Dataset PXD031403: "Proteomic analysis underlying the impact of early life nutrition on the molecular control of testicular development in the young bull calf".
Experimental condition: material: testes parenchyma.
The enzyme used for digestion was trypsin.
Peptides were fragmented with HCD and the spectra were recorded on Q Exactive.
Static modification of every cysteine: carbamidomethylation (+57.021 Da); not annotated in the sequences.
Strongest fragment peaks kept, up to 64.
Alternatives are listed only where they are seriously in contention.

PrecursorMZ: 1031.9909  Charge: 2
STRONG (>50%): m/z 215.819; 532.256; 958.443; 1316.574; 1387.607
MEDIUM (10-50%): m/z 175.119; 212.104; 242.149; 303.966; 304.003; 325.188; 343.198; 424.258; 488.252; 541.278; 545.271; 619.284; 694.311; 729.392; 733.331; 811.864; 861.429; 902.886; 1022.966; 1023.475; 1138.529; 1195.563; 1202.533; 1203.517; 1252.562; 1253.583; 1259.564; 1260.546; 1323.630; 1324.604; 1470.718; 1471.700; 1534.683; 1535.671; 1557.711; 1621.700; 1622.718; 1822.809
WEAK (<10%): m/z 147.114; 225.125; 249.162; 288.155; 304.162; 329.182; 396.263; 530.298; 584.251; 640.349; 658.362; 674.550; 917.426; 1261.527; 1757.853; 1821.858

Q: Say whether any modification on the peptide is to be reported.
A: Yes. To be listed: oxidation on M11.

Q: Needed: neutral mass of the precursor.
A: Result 2061.967 Da; calc: (m/z − 1.00728) × 2.

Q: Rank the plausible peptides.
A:
* IQTVSFAGGPM[Oxidation]PQNSPMER: 99%

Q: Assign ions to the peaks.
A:
y1: 175.119
internal-GGP: 212.104
b2-NH3: 225.125
b2: 242.149
internal-TVS: 288.155
y2: 304.162
b3-H2O: 325.188
internal-QTV: 329.182
b3: 343.198
b4-H2O: 424.258
y4: 532.256
internal-PM[Oxidation]PQN: 584.251
y5: 619.284
b6-H2O: 658.362
y13^2: 694.311
b7-H2O: 729.392
y6: 733.331
y8: 958.443
parent-NH3^2: 1023.475
y10-CH4SO: 1138.529
y11-CH4SO: 1195.563
y10: 1202.533
y11: 1259.564
y12: 1316.574
y13: 1387.607
y14: 1534.683
y15-CH4SO: 1557.711
y15: 1621.700

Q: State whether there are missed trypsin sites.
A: There are none.

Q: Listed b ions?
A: b2 and b3.

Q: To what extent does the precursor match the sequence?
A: The theoretical m/z is 1031.9879, which gives an error of +2.9 ppm.

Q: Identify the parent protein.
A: Primary amine oxidase, liver isozyme (Q29437), residues 604 to 622 (shared; other genes: 1).